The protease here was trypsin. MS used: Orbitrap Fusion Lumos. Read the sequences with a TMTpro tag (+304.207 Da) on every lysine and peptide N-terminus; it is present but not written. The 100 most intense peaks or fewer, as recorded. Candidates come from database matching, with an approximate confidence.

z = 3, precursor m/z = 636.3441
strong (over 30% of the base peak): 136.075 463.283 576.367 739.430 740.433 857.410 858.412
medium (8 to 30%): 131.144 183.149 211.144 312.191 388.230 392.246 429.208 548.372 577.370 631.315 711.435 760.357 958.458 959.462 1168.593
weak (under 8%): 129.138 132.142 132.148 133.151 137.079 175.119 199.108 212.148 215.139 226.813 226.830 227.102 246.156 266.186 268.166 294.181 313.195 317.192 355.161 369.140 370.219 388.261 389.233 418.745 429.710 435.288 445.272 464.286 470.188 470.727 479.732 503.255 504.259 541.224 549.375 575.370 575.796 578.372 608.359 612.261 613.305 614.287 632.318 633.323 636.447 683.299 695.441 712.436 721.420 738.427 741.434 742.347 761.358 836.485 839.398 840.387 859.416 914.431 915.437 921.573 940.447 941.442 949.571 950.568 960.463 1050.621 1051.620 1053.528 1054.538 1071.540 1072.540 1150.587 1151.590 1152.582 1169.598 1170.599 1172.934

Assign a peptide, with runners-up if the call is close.
1) SAIYPLTPEQDAAAR (99%)

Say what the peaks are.
175.119 is y1, 246.156 is y2, 317.192 is y3, 388.230 is y4, 503.255 is y5, 631.315 is y6, 760.357 is y7, 857.410 is y8, 429.208 is y8²⁺, 958.458 is y9, 479.732 is y9²⁺, 1071.540 is y10, 1168.593 is y11, 392.246 is b1, 463.283 is b2, 576.367 is b3, 739.430 is b4, 836.485 is b5, 949.571 is b6, 1050.621 is b7, 370.219 is y4-H2O, 613.305 is y6-H2O, 614.287 is y6-NH3, 742.347 is y7-H2O, 839.398 is y8-H2O, 840.387 is y8-NH3, 940.447 is y9-H2O, 470.727 is y9-H2O²⁺, 1053.528 is y10-H2O, 1150.587 is y11-H2O, 575.796 is y11-H2O²⁺, 445.272 is b2-H2O, 721.420 is b4-H2O, 435.288 is a2, 548.372 is a3, 711.435 is a4, 921.573 is a6, 183.149 is int. PL-CO, 199.108 is int. TP, 211.144 is int. PL, 215.139 is int. LT, 227.102 is int. PE, 294.181 is int. PLT-H2O, 312.191 is int. PLT, 355.161 is int. PEQ, 470.188 is int. PEQD, 541.224 is int. PEQDA, 612.261 is int. PEQDAA, 136.075 is imm(Y), 129.138 is tag reporter, 131.144 is tag reporter, 132.142 is tag reporter, 132.148 is tag reporter, 133.151 is tag reporter, 137.079 is imm(Y) iso1, 212.148 is int. PL iso1, 313.195 is int. PLT iso1, 389.233 is y4 iso1, 429.710 is y8²⁺ iso1, 464.286 is b2 iso1, 504.259 is y5 iso1, 549.375 is a3 iso1, 577.370 is b3 iso1, 578.372 is b3 iso2, 632.318 is y6 iso1, 633.323 is y6 iso2, 712.436 is a4 iso1, 740.433 is b4 iso1, 741.434 is b4 iso2, 761.358 is y7 iso1, 858.412 is y8 iso1, 859.416 is y8 iso2, 950.568 is b6 iso1, 959.462 is y9 iso1, 960.463 is y9 iso2, 1051.620 is b7 iso1, 1054.538 is y10-H2O iso1, 1072.540 is y10 iso1, 1151.590 is y11-H2O iso1, 1169.598 is y11 iso1, 1170.599 is y11 iso2

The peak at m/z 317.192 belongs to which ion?
Peak m/z 317.192 -> y3: the last 3 residues (AAR), charge 1+.

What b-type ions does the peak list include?
b1, b2, b3, b4, b5, b6 and b7.

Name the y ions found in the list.
y1, y2, y3, y4, y5, y6, y7, y8, y9, y10 and y11.

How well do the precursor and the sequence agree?
The mass error is -0.8 ppm, as the calculated m/z is 636.3446.